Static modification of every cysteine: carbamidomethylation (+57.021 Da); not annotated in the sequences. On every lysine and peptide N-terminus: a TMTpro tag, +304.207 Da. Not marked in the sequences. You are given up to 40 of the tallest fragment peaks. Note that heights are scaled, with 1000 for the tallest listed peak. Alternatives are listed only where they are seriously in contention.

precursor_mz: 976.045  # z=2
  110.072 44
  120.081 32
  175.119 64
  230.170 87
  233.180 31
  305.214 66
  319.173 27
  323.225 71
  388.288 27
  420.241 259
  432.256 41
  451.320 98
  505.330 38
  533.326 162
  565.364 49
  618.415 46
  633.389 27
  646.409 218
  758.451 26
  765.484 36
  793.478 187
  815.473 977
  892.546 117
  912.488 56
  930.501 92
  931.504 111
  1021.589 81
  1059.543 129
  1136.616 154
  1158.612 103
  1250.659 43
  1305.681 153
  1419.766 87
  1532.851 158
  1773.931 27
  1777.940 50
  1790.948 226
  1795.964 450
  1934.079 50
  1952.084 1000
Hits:
1. DLLFVEN(+0.98)GGVAVLSGR - 0.99
PTMs: deamidation on N7
Calculated mass: 1950.0747 Da
Matched intensity: 55%
Bonds covered: 12 of 15
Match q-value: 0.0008
Source protein: Apoptosis-inducing factor 1, mitochondrial (AIFM1, A0A9F2WLA6)
Protein's organism: Python bivittatus
Residues whose order the peaks leave open: V10-V12, S14-G15
Annotated peaks:
815.473 → y9
420.241 → b1
646.409 → b3
793.478 → b4
533.326 → b2
1136.616 → b7
1305.681 → y13
1059.543 → y11
892.546 → b5
1158.612 → y12
930.501 → y10
1021.589 → b6
305.214 → intact tag
175.119 → y1
912.488 → y10-H2O
618.415 → a3
1250.659 → b9
432.256 → y4
505.330 → a2
765.484 → a4
120.081 → imm F
319.173 → y3
758.451 → y8

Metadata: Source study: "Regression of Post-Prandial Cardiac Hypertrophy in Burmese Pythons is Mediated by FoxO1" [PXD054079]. The origin of the sample is Python bivittatus. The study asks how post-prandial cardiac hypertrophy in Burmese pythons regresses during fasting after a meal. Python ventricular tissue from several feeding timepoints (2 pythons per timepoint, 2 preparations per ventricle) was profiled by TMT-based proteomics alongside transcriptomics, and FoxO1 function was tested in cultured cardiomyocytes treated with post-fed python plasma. The digest was prepared with trypsin. The mass spectrometer used for acquisition was Q Exactive HF-X. Fragment m/z values are singly charged equivalents where a charge could be assigned, and as recorded otherwise.